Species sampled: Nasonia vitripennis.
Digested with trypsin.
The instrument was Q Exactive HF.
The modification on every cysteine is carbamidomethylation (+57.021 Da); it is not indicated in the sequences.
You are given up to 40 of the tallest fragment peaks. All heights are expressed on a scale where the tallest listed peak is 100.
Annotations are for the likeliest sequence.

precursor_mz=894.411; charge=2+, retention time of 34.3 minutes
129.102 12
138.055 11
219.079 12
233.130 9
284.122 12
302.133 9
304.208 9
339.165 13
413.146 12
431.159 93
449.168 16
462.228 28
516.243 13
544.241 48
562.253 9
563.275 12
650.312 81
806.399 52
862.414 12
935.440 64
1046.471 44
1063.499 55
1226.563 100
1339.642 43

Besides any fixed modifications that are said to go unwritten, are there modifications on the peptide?
Yes. The peptide carries the following: oxidation on M4.

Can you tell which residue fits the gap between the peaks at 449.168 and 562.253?
They sit 113.085 apart, and that matches leucine or isoleucine (L/I) (residue mass 113.084).

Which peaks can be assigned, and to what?
y(4)+ (462.228), y(5)+ +T (563.275), y(6)+ +S (650.312), y(8)+ +GV (806.399), y(9)+ +E (935.440), y(10)+ +Q (1063.499), y(11)+ +Y (1226.563), y(12)+ +L (1339.642), b(3)+ +ETA (302.133), b(4)+ +M[Oxidation] (449.168), b(5)+ +L (562.253), y(1)-H2O+ (129.102), y(10)-NH3+ (1046.471), b(3)-H2O+ (284.122), b(4)-H2O+ (431.159), b(5)-H2O+ (544.241), AM[Oxidation] internal (219.079)

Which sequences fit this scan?
ETAM[Oxidation]LYQEGVSTSNNK 0.99